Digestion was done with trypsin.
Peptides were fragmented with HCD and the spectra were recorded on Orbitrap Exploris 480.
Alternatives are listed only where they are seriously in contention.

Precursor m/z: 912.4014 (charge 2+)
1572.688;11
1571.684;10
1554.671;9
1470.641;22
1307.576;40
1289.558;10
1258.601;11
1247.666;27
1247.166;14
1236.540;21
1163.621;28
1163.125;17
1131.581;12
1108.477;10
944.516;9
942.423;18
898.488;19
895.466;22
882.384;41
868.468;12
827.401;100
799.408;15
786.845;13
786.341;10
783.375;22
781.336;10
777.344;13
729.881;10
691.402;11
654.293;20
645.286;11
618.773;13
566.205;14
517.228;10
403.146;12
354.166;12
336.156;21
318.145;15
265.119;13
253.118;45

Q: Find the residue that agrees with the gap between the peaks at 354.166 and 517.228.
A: Subtraction gives 163.062, which matches the residue mass of tyrosine (Y) (163.063).

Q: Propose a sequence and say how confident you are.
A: {"GTEDYSKTPEGAAYTFS": "very high"}

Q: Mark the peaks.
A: {"253.118": "y2", "265.119": "internal-YT", "336.156": "y3-H2O", "354.166": "y3", "403.146": "b4", "517.228": "y4", "566.205": "b5", "618.773": "b12^2", "645.286": "b13-H2O^2", "654.293": "b13^2", "777.344": "b15-H2O^2", "781.336": "b7", "786.341": "b15^2", "786.845": "b15^2 M+1", "882.384": "b8", "942.423": "y9", "1108.477": "b10", "1236.540": "b12", "1258.601": "y12", "1289.558": "b13-H2O", "1307.576": "b13", "1470.641": "b14", "1554.671": "b15-NH3", "1571.684": "b15", "1572.688": "b15 M+1"}

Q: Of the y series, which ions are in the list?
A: y2, y3, y4, y9 and y12.